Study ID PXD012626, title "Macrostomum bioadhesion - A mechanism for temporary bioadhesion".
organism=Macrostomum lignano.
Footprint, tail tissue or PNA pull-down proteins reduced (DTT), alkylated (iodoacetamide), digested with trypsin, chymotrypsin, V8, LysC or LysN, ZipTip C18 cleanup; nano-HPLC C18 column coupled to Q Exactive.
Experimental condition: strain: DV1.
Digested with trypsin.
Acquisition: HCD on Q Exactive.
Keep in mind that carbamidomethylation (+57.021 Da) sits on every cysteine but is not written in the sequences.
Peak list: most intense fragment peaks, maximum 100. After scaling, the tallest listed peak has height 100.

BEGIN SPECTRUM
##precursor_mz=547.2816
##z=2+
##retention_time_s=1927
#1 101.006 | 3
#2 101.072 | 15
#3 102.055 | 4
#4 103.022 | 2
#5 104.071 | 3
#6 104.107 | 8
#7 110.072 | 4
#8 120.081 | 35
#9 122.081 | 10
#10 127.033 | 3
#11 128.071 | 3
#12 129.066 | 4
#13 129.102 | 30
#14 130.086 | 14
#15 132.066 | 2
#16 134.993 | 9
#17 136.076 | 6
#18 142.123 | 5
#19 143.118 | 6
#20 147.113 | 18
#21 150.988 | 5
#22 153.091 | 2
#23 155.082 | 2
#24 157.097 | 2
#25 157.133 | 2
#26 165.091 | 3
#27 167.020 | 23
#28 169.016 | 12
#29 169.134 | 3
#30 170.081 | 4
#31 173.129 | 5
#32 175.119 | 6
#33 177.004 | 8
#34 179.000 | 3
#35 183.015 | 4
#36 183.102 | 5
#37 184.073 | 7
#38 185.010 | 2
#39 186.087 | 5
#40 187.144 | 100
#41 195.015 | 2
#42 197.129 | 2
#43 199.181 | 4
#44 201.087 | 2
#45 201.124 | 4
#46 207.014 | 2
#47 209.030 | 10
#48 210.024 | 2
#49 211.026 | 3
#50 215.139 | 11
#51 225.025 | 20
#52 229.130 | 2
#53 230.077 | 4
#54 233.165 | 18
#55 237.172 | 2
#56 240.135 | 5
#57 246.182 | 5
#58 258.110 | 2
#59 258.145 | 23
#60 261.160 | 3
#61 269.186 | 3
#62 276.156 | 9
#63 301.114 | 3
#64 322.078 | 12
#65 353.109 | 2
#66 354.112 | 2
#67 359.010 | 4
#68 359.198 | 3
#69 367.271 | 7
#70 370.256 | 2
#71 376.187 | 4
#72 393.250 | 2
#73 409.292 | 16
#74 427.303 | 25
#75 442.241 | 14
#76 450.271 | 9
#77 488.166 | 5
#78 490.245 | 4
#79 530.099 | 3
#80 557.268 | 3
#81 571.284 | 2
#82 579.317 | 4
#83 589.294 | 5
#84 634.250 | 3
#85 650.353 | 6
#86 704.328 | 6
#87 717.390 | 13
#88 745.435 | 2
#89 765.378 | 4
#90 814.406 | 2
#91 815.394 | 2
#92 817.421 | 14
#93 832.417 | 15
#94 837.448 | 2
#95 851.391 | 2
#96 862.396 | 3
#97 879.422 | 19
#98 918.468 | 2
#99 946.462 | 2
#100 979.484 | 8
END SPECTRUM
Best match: TINDAEGFVK
Estimated confidence: 0.99
Close rivals: none found
Theoretical neutral mass: 1092.5451 Da
Precursor error: +3.2 ppm
Matched intensity: 35%
Residues whose order the peaks leave open: T1-I2
Fragment assignments:
m/z 187.144: a2
m/z 120.081: imm. F
m/z 129.102: y1-H2O
m/z 879.422: y8
m/z 147.113: y1
m/z 130.086: y1-NH3
m/z 215.139: b2
m/z 450.271: y4
m/z 650.353: y6
m/z 246.182: y2
m/z 102.055: imm. E
m/z 765.378: y7
m/z 579.317: y5
m/z 862.396: y8-NH3
m/z 301.114: internal NDA
m/z 393.250: y3
m/z 197.129: b2-H2O
m/z 258.110: internal AEG